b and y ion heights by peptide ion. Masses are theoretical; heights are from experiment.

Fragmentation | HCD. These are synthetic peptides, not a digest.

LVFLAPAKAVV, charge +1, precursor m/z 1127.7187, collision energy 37
* 213.160 / 100 b2
* 360.228 / 82 b3
* 416.287 / 15 y4
* 473.312 / 9 b4
* 584.377 / 11 y6
* 911.571 / 5 b9

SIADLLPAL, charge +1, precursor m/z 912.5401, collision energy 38
* 132.102 / 2 y1
* 201.123 / 100 b2
* 203.139 / 13 y2
* 272.160 / 26 b3
* 300.192 / 52 y3
* 387.187 / 85 b4
* 413.276 / 5 y4
* 500.271 / 13 b5

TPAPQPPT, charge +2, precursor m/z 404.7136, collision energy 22
* 120.066 / 19 y1
* 199.108 / 10 b2
* 217.118 / 27 y2
* 270.145 / 10 b3
* 314.171 / 100 y3
* 495.256 / 89 b5
* 592.309 / 23 b6

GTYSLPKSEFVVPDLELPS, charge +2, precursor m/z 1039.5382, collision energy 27
* 203.103 / 100 y2
* 316.187 / 19 y3
* 322.140 / 1 b3
* 445.229 / 1 y4
* 522.256 / 3 b5
* 555.777 / 1 b10^2
* 558.313 / 1 y5
* 605.311 / 6 b11^2
* 619.309 / 1 b6
* 654.845 / 7 b12^2
* 703.372 / 1 b13^2
* 747.404 / 1 b7
* 760.885 / 3 b14^2
* 770.393 / 28 y7
* 778.914 / 1 y14^2
* 817.427 / 3 b15^2
* 834.436 / 1 b8
* 869.461 / 8 y8
* 881.949 / 8 b16^2
* 938.491 / 4 b17^2
* 963.478 / 3 b9
* 1011.028 / 2 y18^2
* 1110.547 / 4 b10
* 1209.615 / 14 b11
* 1308.683 / 78 b12
* 1520.763 / 2 b14
* 1556.821 / 3 y14
* 1633.847 / 2 b15
* 1762.890 / 5 b16
* 1875.974 / 14 b17

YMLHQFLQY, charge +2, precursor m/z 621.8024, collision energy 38
* 182.081 / 92 y1
* 273.131 / 1 b4^2
* 295.111 / 23 b2
* 310.140 / 10 y2
* 337.160 / 12 b5^2
* 408.195 / 4 b3
* 410.694 / 2 b6^2
* 545.254 / 51 b4
* 673.313 / 100 b5
* 820.381 / 87 b6
* 933.465 / 17 b7
* 1061.524 / 2 b8

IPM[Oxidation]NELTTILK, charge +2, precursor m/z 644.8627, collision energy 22
* 211.144 / 3 b2
* 260.197 / 3 y2
* 358.180 / 1 b3
* 373.281 / 1 y3
* 472.222 / 1 b4
* 474.329 / 1 y4
* 539.794 / 7 y9^2
* 575.376 / 1 y5
* 588.321 / 100 y10^2
* 601.265 / 2 b5
* 688.460 / 2 y6
* 714.349 / 1 b6
* 815.397 / 1 b7
* 817.503 / 1 y7
* 916.444 / 1 b8
* 931.546 / 3 y8
* 1029.529 / 2 b9
* 1078.581 / 4 y9
* 1142.613 / 2 b10
* 1175.634 / 1 y10

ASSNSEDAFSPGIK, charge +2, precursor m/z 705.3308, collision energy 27
* 147.113 / 43 y1
* 159.076 / 29 b2
* 317.218 / 7 y3
* 360.151 / 8 b4
* 414.271 / 100 y4
* 447.183 / 11 b5
* 501.303 / 65 y5
* 626.296 / 15 y12^2
* 719.409 / 46 y7
* 834.436 / 87 y8
* 963.478 / 57 y9
* 1050.510 / 57 y10
* 1164.553 / 24 y11
* 1251.585 / 11 y12

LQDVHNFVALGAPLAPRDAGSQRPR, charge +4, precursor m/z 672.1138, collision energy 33
* 175.119 / 4 y1
* 242.150 / 24 b2
* 272.172 / 8 y2
* 297.156 / 1 b5^2
* 354.177 / 6 b6^2
* 357.177 / 28 b3
* 380.539 / 2 y10^3
* 386.215 / 32 y7^2
* 427.711 / 10 b7^2
* 456.245 / 5 b4
* 474.264 / 44 y13^3
* 477.246 / 6 b8^2
* 497.943 / 7 y14^3
* 512.764 / 8 b9^2
* 516.950 / 14 y15^3
* 554.645 / 13 y16^3
* 570.305 / 7 y10^2
* 578.324 / 13 y17^3
* 593.304 / 10 b5
* 597.817 / 5 b11^2
* 605.824 / 6 y11^2
* 611.346 / 7 y18^3
* 633.336 / 9 b12^2
* 660.369 / 5 y19^3
* 662.366 / 8 y12^2
* 681.862 / 1 b13^2
* 698.384 / 6 y20^3
* 707.347 / 11 b6
* 710.892 / 92 y13^2
* 738.404 / 9 b14^2
* 744.070 / 16 y21^3
* 746.411 / 17 y14^2
* 771.422 / 10 y7
* 774.921 / 100 y15^2
* 777.093 / 2 y22^3
* 815.435 / 9 y23^3
* 822.449 / 6 b16^2
* 831.463 / 35 y16^2
* 854.416 / 23 b7
* 858.121 / 2 y24^3
* 866.982 / 53 y17^2
* 886.449 / 3 y8
* 916.516 / 16 y18^2
* 953.484 / 14 b8
* 958.013 / 2 b18^2
* 990.050 / 8 y19^2
* 1024.521 / 21 b9
* 1047.072 / 7 y20^2
* 1137.605 / 2 b10
* 1194.627 / 3 b11
* 1265.664 / 2 b12
* 1323.724 / 1 y12

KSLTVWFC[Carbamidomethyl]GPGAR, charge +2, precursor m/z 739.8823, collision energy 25
* 175.119 / 10 y1
* 216.134 / 8 b2
* 329.218 / 9 b3
* 400.230 / 5 y4
* 430.266 / 10 b4
* 457.252 / 16 y5
* 529.334 / 31 b5
* 617.282 / 25 y6
* 675.835 / 7 y12^2
* 715.414 / 13 b6
* 764.351 / 43 y7
* 862.482 / 6 b7
* 950.430 / 100 y8
* 1022.513 / 6 b8
* 1049.499 / 24 y9
* 1150.546 / 31 y10
* 1263.630 / 17 y11
* 1304.646 / 5 b12
* 1350.662 / 37 y12

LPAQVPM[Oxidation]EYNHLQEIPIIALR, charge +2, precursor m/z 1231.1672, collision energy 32
* 175.119 / 25 y1
* 211.144 / 12 b2
* 282.181 / 11 b3
* 288.203 / 7 y2
* 359.240 / 24 y3
* 410.240 / 76 b4
* 472.324 / 11 y4
* 509.308 / 65 b5
* 585.408 / 4 y5
* 682.461 / 100 y6
* 753.396 / 3 b7
* 795.545 / 26 y7
* 854.973 / 3 y14^2
* 882.439 / 8 b8
* 924.588 / 15 y8
* 977.017 / 65 y16^2
* 1026.551 / 12 y17^2
* 1045.502 / 3 b9
* 1052.646 / 33 y9
* 1090.580 / 3 y18^2
* 1126.099 / 3 y19^2
* 1159.545 / 5 b10
* 1165.730 / 27 y10
* 1174.625 / 7 y20^2
* 1296.604 / 3 b11
* 1302.789 / 24 y11
* 1416.832 / 17 y12
* 1579.896 / 12 y13
* 1666.789 / 7 b14
* 1708.938 / 6 y14
* 1779.873 / 6 b15
* 1953.026 / 34 y16

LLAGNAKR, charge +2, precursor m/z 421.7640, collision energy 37
* 175.119 / 36 y1
* 227.175 / 20 b2
* 308.680 / 9 y6^2
* 545.315 / 28 y5
* 616.353 / 100 y6
* 729.437 / 8 y7

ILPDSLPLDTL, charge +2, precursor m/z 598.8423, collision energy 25
* 132.102 / 41 y1
* 227.175 / 48 b2
* 233.150 / 35 y2
* 348.177 / 11 y3
* 526.287 / 18 b5
* 558.313 / 100 y5
* 639.371 / 55 b6
* 964.535 / 35 b9
* 970.509 / 22 y9
* 1065.583 / 13 b10